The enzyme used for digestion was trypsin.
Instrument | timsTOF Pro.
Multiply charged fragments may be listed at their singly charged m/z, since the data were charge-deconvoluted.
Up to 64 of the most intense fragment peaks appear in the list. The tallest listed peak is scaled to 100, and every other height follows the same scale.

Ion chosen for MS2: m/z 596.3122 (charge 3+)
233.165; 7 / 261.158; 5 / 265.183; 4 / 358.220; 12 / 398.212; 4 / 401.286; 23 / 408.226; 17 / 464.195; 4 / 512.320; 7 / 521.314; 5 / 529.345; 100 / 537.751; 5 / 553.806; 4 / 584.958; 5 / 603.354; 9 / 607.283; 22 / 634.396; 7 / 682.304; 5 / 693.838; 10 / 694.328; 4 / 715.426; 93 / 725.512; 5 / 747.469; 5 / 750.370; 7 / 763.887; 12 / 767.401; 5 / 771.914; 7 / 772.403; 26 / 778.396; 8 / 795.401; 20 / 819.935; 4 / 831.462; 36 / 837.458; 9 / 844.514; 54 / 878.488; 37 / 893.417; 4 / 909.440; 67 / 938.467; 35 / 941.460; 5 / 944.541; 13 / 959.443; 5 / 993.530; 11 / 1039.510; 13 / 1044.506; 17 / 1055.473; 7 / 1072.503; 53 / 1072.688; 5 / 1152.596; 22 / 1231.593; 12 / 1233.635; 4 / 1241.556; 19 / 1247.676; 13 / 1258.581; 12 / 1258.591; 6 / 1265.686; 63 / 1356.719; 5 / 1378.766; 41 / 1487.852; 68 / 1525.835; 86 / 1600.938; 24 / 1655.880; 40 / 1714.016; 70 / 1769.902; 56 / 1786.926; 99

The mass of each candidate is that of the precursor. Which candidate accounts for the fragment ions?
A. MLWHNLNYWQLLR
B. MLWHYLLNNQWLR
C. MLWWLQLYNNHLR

Best fit: A

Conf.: confident, 99%
Annotated peaks: 401.286 -> y3, 529.345 -> y4, 715.426 -> y5, 358.220 -> y5 2+, 878.488 -> y6, 1356.719 -> y10, 1655.880 -> y12, 682.304 -> b5, 795.401 -> b6, 909.440 -> b7, 1072.503 -> b8, 1258.581 -> b9, 750.370 -> b11 2+, 512.320 -> y4-NH3, 819.935 -> y12-NH3 2+, 1055.473 -> b8-NH3, 1241.556 -> b9-NH3, 767.401 -> a6, 1044.506 -> a8, 1786.926 -> p, 464.195 -> internal-NYW